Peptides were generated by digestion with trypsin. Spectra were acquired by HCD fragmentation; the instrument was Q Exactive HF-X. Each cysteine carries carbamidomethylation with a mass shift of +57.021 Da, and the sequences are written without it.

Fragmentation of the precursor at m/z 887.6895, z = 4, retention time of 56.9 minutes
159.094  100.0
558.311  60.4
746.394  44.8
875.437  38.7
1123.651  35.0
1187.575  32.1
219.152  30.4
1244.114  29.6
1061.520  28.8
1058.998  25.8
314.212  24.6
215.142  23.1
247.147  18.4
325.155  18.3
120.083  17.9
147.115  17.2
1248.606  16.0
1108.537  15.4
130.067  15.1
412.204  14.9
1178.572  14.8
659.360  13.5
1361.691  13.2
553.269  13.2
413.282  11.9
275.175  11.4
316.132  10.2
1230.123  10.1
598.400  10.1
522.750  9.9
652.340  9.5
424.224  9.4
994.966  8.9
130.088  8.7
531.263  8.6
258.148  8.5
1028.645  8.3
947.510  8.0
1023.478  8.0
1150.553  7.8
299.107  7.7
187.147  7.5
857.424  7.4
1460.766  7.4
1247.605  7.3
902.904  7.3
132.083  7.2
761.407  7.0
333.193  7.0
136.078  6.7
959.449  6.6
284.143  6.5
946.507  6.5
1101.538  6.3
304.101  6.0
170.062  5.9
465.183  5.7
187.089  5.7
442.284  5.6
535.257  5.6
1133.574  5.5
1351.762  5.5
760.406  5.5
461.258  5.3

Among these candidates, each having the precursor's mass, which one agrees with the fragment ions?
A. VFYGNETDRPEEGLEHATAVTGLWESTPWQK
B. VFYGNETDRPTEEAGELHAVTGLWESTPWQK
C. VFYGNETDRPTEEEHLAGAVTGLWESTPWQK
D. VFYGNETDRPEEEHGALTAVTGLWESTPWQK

C, that is, VFYGNETDRPTEEEHLAGAVTGLWESTPWQK.

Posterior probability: 99%
Ion assignments: 120.08 is immonium F, 130.09 is y1-17, 136.08 is immonium Y, 147.12 is y1, 159.09 is immonium W, 219.15 is a2, 247.15 is b2, 258.15 is y2-17, 275.18 is y2, 284.14 is internal PW, 316.13 is internal WE, 412.20 is internal PWQ, 461.26 is y3, 522.75 is y8-17^2, 531.26 is y8^2, 558.31 is y4, 659.36 is y5, 746.39 is y6, 857.42 is y7-18, 875.44 is y7, 902.90 is b15^2, 959.45 is b16^2, 994.97 is b17^2, 1023.48 is b18^2, 1059.00 is b19^2, 1061.52 is y8, 1108.54 is b20^2, 1150.55 is b21-17^2, 1178.57 is b22-18^2, 1187.58 is b22^2, 1244.11 is b23^2
Likely also present: TLVVIDDASVNAEISAR/2 at m/z 886.99, with 215.14 is b2, 314.21 is b3, 333.19 is y3, 413.28 is b4, 760.41 is y7, 946.51 is y9, 1247.61 is y12